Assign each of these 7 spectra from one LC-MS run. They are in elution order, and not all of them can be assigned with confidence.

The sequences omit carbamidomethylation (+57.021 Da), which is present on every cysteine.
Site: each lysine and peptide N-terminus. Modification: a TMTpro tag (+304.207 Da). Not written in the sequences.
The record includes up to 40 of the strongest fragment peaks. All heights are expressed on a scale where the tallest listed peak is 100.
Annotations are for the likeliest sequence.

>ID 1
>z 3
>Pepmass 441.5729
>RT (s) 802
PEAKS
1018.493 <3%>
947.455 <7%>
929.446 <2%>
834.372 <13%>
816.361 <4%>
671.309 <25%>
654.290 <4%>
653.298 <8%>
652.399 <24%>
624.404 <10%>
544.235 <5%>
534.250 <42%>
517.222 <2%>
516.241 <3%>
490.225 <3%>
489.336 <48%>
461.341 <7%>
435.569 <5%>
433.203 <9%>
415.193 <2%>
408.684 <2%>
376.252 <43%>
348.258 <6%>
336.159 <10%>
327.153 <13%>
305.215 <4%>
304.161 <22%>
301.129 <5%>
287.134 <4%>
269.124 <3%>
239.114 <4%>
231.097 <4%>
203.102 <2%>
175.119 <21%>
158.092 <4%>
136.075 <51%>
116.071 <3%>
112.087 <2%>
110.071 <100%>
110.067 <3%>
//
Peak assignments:
175.119 y1
304.161 y2
433.203 y3
534.250 y4
671.309 y5
336.159 y5^2
834.372 y6
947.455 y7
376.252 b1
489.336 b2
652.399 b3
158.092 y1-NH3
287.134 y2-NH3
415.193 y3-H2O
516.241 y4-H2O
517.222 y4-NH3
653.298 y5-H2O
327.153 y5-H2O^2
816.361 y6-H2O
408.684 y6-H2O^2
929.446 y7-H2O
348.258 a1
461.341 a2
624.404 a3
435.569 p-H2O^3
203.102 int(TE-CO)
231.097 int(TE)
239.114 int(HT)
301.129 int(YH)
110.071 imm H
112.087 imm R-NH3
136.075 imm Y
305.215 cleaved tag
Possible identities: {"ALYHTEER": "99%"}
Error: +1.3 ppm | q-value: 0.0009 | Cleavage: one end was not made by the enzyme

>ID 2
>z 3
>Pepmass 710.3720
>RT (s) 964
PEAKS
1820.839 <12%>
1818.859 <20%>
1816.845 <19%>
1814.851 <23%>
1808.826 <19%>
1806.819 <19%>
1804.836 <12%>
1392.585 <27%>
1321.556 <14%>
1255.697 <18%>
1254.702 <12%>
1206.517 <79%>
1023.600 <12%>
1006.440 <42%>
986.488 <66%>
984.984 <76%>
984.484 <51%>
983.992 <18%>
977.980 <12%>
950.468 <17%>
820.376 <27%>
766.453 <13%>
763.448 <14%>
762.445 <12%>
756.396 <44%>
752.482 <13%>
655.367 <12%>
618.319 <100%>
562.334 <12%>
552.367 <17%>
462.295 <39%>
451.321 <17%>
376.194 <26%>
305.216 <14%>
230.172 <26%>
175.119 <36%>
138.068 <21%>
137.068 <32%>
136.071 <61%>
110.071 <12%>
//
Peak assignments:
175.119 y1
376.194 y3
618.319 y5
820.376 y7
1006.440 y9
1206.517 y11
1321.556 y12
1392.585 y13
462.295 b3^2
562.334 b5^2
655.367 b7^2
756.396 b9^2
977.980 b13^2
305.216 cleaved tag
Possible identities: {"KADAEGESDLENSR": "99%"}
Error: +2.3 ppm | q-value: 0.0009 | Cleavage: one end was not made by the enzyme

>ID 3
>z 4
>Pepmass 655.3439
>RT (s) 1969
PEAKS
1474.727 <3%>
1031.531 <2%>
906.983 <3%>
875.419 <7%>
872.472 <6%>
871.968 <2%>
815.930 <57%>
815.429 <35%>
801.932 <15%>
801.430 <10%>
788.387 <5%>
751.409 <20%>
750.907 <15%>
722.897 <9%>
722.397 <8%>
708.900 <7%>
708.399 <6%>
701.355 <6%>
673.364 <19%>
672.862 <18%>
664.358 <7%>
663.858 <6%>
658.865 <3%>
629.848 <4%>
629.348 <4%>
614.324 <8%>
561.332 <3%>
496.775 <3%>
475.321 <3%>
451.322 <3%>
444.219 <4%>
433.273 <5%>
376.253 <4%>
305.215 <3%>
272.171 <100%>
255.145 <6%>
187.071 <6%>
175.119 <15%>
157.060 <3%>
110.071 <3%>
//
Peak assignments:
175.119 y1
272.171 y2
444.219 y4
614.324 y6
701.355 y7
788.387 y8
875.419 y9
433.273 b1
561.332 b2
496.775 b6^2
629.348 b9^2
672.862 b10^2
722.397 b11^2
750.907 b12^2
815.429 b13^2
871.968 b14^2
255.145 y2-NH3
663.858 b10-H2O^2
187.071 int(GE)
305.215 cleaved tag
629.848 b9^2+i
664.358 b10-H2O^2+i
673.364 b10^2+i
722.897 b11^2+i
751.409 b12^2+i
815.930 b13^2+i
872.472 b14^2+i
Possible identities: {"QQTSSRPPASVGELSSSGLGDPR picked at isotope +1": "99%"}
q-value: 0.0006

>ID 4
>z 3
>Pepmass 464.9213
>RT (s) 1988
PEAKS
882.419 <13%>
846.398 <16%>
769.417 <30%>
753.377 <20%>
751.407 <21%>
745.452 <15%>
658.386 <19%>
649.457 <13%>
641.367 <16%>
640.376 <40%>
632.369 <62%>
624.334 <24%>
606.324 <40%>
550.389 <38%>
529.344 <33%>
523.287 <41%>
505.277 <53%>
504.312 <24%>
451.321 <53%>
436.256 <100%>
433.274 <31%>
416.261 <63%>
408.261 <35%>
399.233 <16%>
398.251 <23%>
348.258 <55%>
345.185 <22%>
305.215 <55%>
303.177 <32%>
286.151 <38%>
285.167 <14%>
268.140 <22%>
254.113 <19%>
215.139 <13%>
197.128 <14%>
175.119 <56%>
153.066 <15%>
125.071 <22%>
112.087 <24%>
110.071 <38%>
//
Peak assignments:
175.119 y1
303.177 y2
416.261 y3
529.344 y4
640.376 y5
769.417 y6
436.256 b1
523.287 b2
624.334 b3
753.377 b4
285.167 y2-H2O
286.151 y2-NH3
398.251 y3-H2O
399.233 y3-NH3
751.407 y6-H2O
505.277 b2-H2O
606.324 b3-H2O
846.398 b5-H2O
408.261 a1
112.087 imm R-NH3
305.215 cleaved tag
Possible identities: {"MSTEE(-h2o)IIQR": "75%", "MSTE(-h2o)EIIQR": "10%"}
The doubt is over which residue is modified.

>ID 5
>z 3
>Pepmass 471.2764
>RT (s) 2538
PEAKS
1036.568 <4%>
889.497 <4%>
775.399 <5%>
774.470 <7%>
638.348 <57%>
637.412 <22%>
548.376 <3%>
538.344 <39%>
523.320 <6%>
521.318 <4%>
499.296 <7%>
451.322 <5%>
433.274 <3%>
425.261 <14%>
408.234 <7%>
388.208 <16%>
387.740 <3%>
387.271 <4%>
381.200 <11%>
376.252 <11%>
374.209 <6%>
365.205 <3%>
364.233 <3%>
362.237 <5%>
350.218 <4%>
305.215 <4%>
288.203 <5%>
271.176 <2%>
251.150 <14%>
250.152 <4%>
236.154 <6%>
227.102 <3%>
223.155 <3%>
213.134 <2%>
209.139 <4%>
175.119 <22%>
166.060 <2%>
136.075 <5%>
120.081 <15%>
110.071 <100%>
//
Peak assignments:
175.119 y1
288.203 y2
425.261 y3
213.134 y3^2
538.344 y4
637.412 y5
774.470 y6
387.740 y6^2
889.497 y7
1036.568 y8
376.252 b1
523.320 b2
638.348 b3
775.399 b4
388.208 b4^2
271.176 y2-NH3
408.234 y3-NH3
521.318 y4-NH3
223.155 int(LH-CO)
251.150 int(LH)
350.218 int(HVL)
364.233 int(LHL)
110.071 imm H
120.081 imm F
305.215 cleaved tag
Possible identities: {"AFDHVLHLR": "99%"}
Error: +1.2 ppm | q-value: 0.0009

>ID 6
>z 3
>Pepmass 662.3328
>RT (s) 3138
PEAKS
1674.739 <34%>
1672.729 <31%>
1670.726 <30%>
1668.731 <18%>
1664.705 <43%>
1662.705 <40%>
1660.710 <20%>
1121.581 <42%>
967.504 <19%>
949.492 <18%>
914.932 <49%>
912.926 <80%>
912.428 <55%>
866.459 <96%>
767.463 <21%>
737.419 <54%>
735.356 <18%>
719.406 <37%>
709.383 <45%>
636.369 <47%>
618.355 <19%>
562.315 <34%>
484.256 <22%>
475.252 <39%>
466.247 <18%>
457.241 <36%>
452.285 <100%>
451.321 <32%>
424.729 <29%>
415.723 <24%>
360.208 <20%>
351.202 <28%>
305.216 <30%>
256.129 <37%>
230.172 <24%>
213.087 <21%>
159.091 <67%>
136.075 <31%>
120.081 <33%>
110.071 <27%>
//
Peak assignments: none
Possible identities: no confident match

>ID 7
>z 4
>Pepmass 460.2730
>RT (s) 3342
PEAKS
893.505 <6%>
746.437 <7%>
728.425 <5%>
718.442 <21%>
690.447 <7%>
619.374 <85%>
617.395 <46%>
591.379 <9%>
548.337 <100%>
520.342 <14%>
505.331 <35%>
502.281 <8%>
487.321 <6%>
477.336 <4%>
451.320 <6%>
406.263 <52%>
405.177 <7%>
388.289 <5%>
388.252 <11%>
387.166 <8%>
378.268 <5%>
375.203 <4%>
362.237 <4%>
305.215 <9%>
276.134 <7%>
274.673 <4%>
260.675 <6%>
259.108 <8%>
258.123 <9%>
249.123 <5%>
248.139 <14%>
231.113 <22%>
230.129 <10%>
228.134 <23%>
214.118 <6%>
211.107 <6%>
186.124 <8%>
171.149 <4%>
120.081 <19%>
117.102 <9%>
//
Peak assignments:
451.320 y1
520.342 y2
260.675 y2^2
617.395 y3
746.437 y4
893.505 y5
406.263 b1
505.331 b2
619.374 b3
718.442 b4
728.425 y4-H2O
502.281 y6-H2O^2
487.321 b2-H2O
378.268 a1
477.336 a2
591.379 a3
690.447 a4
186.124 int(VN-CO)
214.118 int(VN)
228.134 int(VQ)
248.139 int(QF-CO)
276.134 int(QF)
375.203 int(VQF)
387.166 int(QFE-H2O)
405.177 int(QFE)
120.081 imm F
305.215 cleaved tag
Possible identities: {"TVNVVQFEPS(-h2o)K": "90%"}
Error: +1.9 ppm | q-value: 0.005

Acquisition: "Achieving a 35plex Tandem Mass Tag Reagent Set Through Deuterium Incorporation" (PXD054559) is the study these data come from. The sample analysed here came from Homo sapiens. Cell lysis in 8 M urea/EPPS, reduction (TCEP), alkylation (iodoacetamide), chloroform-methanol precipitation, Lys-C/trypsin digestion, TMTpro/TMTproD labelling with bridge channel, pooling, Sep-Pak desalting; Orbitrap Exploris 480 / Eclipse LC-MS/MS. Conditions of this sample: material: cells. Cleaved with trypsin. How were the ions fragmented? By HCD.